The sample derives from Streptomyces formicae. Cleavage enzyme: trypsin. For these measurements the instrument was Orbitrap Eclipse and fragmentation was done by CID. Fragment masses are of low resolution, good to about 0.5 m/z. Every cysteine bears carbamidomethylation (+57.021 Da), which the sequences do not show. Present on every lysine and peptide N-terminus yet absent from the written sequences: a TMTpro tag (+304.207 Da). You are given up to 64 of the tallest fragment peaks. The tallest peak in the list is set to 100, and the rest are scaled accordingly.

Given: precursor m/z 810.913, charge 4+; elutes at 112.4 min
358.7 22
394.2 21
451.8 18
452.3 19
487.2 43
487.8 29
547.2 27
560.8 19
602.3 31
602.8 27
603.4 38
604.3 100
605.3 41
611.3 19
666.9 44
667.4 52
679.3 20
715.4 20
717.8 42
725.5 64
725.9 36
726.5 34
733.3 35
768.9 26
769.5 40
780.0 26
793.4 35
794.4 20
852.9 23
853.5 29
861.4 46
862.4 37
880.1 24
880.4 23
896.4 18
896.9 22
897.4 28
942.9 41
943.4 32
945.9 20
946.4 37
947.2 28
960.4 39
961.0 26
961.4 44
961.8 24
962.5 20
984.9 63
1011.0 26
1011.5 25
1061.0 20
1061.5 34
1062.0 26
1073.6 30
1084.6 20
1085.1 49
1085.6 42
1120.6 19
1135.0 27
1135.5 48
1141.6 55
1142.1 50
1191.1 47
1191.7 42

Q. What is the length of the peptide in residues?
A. Residue count: 28.

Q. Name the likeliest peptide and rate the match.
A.
1. VAQLADAFTEVSFEAGQVIVQEGDAADR (prob. 0.99)

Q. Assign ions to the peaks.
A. 547.2: y5; 604.3: y6 +G; 733.3: y7 +E; 861.4: y8 +Q; 960.4: y9 +V; 1073.6: y10 +I; 852.9: y16++; 896.9: y17++ +S; 946.4: y18++ +V; 1011.0: y19++ +E; 1061.5: y20++ +T; 1135.0: y21++ +F; 603.4: b3 +VAQ; 1120.6: b8; 942.9: b15++; 1084.6: b18++ +GQV; 1141.6: b19++ +I; 1191.1: b20++ +V; 715.4: y14++ or y7-H2O; 605.3: y6 13C

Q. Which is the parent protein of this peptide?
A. cAMP-binding proteins-catabolite gene activator and regulatory subunit of cAMP-dependent protein kinase (KY5_2744, A0A291Q809), residues 92 to 119.

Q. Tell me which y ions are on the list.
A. y5, y6, y7, y8, y9, y10, y16, y17, y18, y19, y20 and y21.

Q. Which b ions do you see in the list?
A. b3, b8, b15, b18, b19 and b20.